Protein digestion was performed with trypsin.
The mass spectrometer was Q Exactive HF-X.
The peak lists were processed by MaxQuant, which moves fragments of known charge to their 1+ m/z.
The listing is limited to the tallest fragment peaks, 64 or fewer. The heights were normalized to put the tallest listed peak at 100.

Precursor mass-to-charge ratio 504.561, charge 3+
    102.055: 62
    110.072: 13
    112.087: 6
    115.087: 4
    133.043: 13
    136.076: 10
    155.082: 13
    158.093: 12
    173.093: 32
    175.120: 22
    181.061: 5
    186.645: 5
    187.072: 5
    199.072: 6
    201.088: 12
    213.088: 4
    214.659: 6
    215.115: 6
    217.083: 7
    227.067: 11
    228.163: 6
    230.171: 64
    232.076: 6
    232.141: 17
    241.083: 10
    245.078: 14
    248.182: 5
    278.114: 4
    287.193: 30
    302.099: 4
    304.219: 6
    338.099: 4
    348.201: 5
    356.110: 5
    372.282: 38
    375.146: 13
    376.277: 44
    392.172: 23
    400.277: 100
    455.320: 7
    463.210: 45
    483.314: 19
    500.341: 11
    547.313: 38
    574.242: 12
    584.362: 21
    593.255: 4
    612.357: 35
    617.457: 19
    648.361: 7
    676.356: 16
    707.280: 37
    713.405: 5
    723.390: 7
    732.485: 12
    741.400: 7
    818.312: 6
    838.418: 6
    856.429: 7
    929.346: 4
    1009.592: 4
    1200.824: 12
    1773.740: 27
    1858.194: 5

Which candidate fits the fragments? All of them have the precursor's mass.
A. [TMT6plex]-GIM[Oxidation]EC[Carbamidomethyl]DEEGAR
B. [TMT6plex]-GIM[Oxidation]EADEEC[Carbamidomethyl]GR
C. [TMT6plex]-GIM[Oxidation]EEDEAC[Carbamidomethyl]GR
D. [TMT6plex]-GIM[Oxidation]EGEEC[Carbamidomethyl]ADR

[TMT6plex]-GIM[Oxidation]EEDEAC[Carbamidomethyl]GR (C). Per candidate, the matched b and y ions number 5 for A, 7 for B, 9 for C and 5 for D.

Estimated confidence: secure, 99%
Marked peaks:
mz,ion
102.055,imm(E)
112.087,imm(R-NH3)
133.043,imm(C(cam))
158.093,y1-NH3
173.093,internal-EA-CO
175.120,y1
201.088,internal-EA
215.115,y2-NH3
217.083,internal-ED-CO
227.067,internal-ED-H2O
230.171,whole tag
232.076,internal-AC[Carbamidomethyl]
232.141,y2
245.078,internal-ED
287.193,b1
372.282,a2
375.146,y3-NH3
392.172,y3
400.277,b2
463.210,y4
483.314,b3-CH4SO
547.313,b3
574.242,y5-H2O
612.357,b4-CH4SO
648.361,a4
676.356,b4
707.280,y6
741.400,b5-CH4SO
818.312,y7-H2O
856.429,b6-CH4SO